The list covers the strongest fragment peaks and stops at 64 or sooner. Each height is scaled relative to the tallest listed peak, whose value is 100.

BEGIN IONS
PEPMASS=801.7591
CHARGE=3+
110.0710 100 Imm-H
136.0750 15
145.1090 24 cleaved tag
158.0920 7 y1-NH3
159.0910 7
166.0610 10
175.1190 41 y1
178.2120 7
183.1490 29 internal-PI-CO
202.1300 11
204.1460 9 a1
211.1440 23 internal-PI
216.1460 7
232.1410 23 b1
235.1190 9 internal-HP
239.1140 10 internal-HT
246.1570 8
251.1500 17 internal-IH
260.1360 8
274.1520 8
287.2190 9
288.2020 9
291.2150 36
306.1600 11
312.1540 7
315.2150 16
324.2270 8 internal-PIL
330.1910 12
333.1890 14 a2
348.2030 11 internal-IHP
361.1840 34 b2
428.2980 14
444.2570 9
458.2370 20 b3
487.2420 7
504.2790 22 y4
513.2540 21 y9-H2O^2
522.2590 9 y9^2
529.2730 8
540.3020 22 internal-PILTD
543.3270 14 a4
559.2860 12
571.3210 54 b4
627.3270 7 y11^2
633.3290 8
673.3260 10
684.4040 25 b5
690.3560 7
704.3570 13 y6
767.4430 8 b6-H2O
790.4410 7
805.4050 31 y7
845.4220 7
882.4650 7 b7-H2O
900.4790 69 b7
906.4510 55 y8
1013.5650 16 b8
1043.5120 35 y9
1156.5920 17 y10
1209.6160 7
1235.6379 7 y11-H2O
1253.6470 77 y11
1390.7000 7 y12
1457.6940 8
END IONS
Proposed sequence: [iTRAQ4plex]-SEPILTDIHPLHTTAESLER (0.99)
Mods: an iTRAQ 4-plex tag on the N-terminus; Precursor error: -0.4 ppm; Matched intensity: 76%; Backbone bonds with an ion: 15 of 19; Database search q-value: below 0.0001; Protein's organism: Mus musculus; Measured neutral mass: 2402.255 Da; Order not shown by the fragments: T6-D7, A15-E16, S17-E19

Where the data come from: The sample is from Mus musculus. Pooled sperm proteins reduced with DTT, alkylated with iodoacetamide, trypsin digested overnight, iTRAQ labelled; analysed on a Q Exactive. Experimental condition: material: sperm; itraq mix: Cmtm4 knockout and wild type. Protease for the digest: trypsin. What were the spectra measured on? Q Exactive.